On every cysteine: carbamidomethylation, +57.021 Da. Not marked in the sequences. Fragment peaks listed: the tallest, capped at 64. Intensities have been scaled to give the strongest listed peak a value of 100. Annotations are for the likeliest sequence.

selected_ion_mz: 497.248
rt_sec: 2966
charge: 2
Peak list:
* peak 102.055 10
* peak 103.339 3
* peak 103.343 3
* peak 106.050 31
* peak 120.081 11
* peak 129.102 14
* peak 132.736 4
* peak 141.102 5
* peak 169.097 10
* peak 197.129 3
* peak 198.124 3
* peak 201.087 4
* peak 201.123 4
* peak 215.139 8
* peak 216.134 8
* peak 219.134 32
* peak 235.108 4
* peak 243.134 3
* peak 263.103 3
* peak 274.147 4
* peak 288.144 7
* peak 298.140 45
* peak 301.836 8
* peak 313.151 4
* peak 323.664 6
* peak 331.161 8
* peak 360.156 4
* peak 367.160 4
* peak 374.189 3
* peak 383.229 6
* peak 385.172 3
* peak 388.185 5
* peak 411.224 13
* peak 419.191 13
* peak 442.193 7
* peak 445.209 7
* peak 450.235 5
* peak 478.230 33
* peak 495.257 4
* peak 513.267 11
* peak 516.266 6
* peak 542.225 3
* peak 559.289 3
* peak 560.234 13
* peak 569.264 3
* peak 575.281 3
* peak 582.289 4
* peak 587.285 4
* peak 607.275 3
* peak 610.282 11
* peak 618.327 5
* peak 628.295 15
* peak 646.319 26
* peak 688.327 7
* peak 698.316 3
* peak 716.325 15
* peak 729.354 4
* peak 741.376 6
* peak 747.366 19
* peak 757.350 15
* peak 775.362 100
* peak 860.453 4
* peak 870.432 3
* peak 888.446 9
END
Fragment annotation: 102.055 immonium E | 106.050 y1 | 120.081 immonium F | 141.102 int(PA-CO) | 169.097 int(PA) | 198.124 b2-H2O | 201.087 int(AE) | 201.123 y2-H2O | 215.139 int(EI-CO) | 216.134 b2 | 219.134 y2 | 235.108 int(DF-CO) | 243.134 int(EI) | 263.103 int(DF) | 288.144 b5²⁺ | 298.140 int(PAE) | 313.151 b3-H2O | 323.664 b6²⁺ | 331.161 b3 | 360.156 int(DFP) | 388.185 b7²⁺ | 411.224 int(PAEI) | 445.209 int(FPAE) | 450.235 a4 | 478.230 b4 | 516.266 y5 | 575.281 b5 | 618.327 a6 | 646.319 b6 | 747.366 a7 | 757.350 b7-H2O | 775.362 b7 | 860.453 a8 | 870.432 b8-H2O | 888.446 b8
Proposed peptide: SKDFPAEIS (confidence 99%)
Modifications: none
Monoisotopic mass: 992.4815 Da
Intensity explained: 72%
Cleavages seen: 7 of 8
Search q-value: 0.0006
Protein match: Uncharacterized protein (AWC38_SpisGene4534, A0A2B4SQ90)
Residues: 226-234
Observed mass: 992.481 Da
Termini: one end was not made by the enzyme
Residues the ladder does not order: S1-K2

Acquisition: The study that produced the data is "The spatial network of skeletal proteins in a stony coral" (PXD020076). The sample is from Stylophora pistillata. The study maps spatial protein–protein interactions among the organic matrix proteins embedded in the skeleton of the stony coral Stylophora pistillata. Cleaned, powdered skeleton was chemically cross-linked with BS3, then decalcified in EDTA, giving EDTA-soluble and EDTA-insoluble protein fractions. Cross-linked peptides were identified by tandem mass spectrometry to build interaction networks. Recorded for this sample: material: skeleton (cleaned skeletal powder); treatment: BS3 cross-linking; extract: EDTA-soluble skeletal organic matrix. Digestion protease: trypsin. Instrument: Q Exactive HF.